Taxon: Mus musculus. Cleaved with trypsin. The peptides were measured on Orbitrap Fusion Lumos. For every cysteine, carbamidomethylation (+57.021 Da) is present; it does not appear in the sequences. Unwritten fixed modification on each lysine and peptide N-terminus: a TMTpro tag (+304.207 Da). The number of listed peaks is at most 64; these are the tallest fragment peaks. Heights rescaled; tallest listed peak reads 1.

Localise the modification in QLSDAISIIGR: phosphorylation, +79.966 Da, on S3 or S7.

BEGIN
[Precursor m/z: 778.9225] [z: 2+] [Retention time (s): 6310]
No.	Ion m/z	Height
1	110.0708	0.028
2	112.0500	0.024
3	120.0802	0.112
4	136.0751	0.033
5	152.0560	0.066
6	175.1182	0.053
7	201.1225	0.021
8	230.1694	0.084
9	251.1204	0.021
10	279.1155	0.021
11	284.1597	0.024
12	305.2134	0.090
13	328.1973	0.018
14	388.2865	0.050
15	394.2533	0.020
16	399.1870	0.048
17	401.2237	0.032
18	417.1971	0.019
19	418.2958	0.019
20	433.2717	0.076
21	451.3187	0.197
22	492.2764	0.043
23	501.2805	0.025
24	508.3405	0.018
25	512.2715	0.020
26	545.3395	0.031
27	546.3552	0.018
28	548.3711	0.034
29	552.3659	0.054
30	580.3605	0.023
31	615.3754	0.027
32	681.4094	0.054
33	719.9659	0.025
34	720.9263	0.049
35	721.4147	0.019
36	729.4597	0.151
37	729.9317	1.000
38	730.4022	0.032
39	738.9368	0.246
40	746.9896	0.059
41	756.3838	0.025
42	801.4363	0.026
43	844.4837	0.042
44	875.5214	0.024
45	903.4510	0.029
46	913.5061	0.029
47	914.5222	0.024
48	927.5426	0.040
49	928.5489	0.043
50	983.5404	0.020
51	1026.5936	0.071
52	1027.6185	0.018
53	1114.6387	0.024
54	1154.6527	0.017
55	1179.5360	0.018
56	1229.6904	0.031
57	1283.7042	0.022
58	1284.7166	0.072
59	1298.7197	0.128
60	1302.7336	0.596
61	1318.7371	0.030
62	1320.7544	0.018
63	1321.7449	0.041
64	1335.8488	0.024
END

y5 at 545.3395, y7 at 729.4597 and y8 at 844.4837 will fit S3 but will not fit S7. S3 bears the modification, and the peptide is QLS(ph)DAISIIGR.

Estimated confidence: 99%
Annotation:
175.1182 → y1
545.3395 → y5
729.4597 → y7
844.4837 → y8
433.2717 → b1
546.3552 → b2
328.1973 → y3-NH3
913.5061 → y9-H3PO4
1026.5936 → y10-H3PO4
615.3754 → b3-H3PO4
730.4022 → b4-H3PO4
801.4363 → b5-H3PO4
914.5222 → b6-H3PO4
1114.6387 → b8-H3PO4
729.9317 → p-H3PO4 2+
305.2134 → intact tag